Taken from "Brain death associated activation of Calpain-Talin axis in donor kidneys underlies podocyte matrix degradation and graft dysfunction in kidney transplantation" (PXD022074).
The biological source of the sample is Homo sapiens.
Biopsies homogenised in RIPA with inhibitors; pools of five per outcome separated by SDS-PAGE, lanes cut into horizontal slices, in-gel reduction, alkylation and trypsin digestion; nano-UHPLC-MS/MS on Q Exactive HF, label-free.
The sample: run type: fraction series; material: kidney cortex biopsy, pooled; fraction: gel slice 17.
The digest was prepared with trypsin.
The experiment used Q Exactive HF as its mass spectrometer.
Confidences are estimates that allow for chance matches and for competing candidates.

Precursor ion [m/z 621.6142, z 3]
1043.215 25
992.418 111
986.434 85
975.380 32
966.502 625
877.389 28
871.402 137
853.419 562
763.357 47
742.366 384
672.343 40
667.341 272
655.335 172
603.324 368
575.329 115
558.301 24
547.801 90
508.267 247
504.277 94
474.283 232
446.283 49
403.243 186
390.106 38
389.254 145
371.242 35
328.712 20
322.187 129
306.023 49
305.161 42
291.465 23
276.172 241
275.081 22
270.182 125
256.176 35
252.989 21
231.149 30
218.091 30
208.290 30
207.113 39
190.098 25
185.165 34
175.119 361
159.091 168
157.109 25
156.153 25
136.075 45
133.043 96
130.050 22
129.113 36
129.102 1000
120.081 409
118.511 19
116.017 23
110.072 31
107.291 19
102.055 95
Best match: RVFAEC[Carbamidomethyl]NDESFWFR - 99%
PTMs: carbamidomethylation on C6
Monoisotopic mass: 1861.8206 Da
Intensity explained: 47%
Bond coverage: 12 of 13
Protein match: OCIA domain-containing protein 1 (OCIAD1, Q9NX40)
Residues: 33-46
Organism: Homo sapiens
Neutral mass: 1861.821 Da
Fragment ions: 120.081 b2-NH3++ | 742.366 y5 | 603.324 b5 | 175.119 y1 | 508.267 y3 | 474.283 b4 | 403.243 b3 | 655.335 y4 | 159.091 imm. W | 871.402 y6 | 322.187 y2 | 992.418 b8 | 133.043 imm. C(cam) | 102.055 imm. E | 986.434 y7 | 446.283 a4 | 763.357 b6 | 305.161 y2-NH3 | 390.106 int. C[Carbamidomethyl]ND | 129.113 a1 | 256.176 b2 | 877.389 b7 | 157.109 y1-H2O | 275.081 int. C[Carbamidomethyl]N
Probably co-isolated: FKLWYTLDR, 2+, precursor 621.34. Ions: 276.172 b2 | 389.254 b3 | 504.277 y4 | 575.329 b4 | 667.341 y5 | 853.419 y6 | 966.502 y7